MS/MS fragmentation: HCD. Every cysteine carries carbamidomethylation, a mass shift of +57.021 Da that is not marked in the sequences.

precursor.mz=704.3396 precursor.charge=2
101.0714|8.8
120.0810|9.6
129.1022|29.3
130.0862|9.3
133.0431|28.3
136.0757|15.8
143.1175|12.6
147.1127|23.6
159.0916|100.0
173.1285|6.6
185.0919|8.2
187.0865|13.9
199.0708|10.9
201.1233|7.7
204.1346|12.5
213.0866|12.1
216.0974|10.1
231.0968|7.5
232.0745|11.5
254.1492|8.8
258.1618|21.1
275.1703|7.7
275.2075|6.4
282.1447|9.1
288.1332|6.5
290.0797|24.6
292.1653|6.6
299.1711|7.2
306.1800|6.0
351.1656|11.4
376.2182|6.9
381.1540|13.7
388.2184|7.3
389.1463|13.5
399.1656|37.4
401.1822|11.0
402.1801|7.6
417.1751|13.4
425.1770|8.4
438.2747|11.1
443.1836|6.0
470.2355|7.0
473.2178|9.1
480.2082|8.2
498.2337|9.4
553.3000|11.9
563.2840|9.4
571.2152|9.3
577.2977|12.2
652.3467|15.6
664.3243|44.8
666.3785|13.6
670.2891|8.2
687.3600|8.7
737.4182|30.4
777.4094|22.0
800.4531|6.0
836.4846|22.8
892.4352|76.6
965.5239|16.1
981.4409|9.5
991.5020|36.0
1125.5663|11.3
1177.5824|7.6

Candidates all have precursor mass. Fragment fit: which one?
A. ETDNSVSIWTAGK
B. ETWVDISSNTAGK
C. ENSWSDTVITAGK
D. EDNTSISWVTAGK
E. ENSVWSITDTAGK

Final answer: B, ETWVDISSNTAGK. Compare the matched b and y ions: 6 for A, 12 for B, 4 for C, 4 for D and 4 for E.

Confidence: confident
Fragment ions: y1-H2O 129.1022 | y1-NH3 130.0862 | y1 147.1127 | imm(W) 159.0916 | internal IS-CO 173.1285 | internal IS 201.1233 | y2 204.1346 | b2-H2O 213.0866 | internal NT 216.0974 | b2 231.0968 | y3 275.1703 | internal TW 288.1332 | y4 376.2182 | b3-H2O 399.1656 | internal WVD 401.1822 | b3 417.1751 | b4-H2O 498.2337 | y6 577.2977 | y7 664.3243 | y8 777.4094 | y9 892.4352 | y10 991.5020 | y11 1177.5824